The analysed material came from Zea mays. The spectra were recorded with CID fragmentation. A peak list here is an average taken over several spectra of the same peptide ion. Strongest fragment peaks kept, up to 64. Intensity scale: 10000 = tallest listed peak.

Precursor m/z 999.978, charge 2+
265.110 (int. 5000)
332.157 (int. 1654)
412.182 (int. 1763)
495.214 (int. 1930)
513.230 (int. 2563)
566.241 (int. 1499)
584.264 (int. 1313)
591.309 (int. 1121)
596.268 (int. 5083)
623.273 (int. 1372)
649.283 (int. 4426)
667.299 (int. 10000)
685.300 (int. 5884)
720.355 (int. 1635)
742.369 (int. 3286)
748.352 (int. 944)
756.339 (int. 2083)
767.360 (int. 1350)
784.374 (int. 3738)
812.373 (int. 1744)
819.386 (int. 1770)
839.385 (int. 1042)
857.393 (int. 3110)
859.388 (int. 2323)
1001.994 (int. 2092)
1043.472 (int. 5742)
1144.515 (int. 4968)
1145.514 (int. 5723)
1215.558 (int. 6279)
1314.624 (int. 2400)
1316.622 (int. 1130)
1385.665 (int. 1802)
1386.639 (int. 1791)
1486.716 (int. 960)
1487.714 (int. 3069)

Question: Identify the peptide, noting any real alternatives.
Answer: TYFTTAVATWDADFYVK
How sure: very high, 99%
Alternative assignments: none close

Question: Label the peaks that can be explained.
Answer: b6-H2O (667.299), y10 (1215.558), y8 (1043.472), y9 isotope (1145.514), b5-H2O (596.268), y9 (1144.515), b7 (784.374), y6 (742.369), y7 (857.393), b4 (513.230), y11 (1314.624), y15-NH3^2 (859.388), b4-H2O (495.214), y12 (1385.665), b3 (412.182), y7-H2O (839.385), y13 (1486.716)

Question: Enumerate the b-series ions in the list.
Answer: b3, b4 and b7.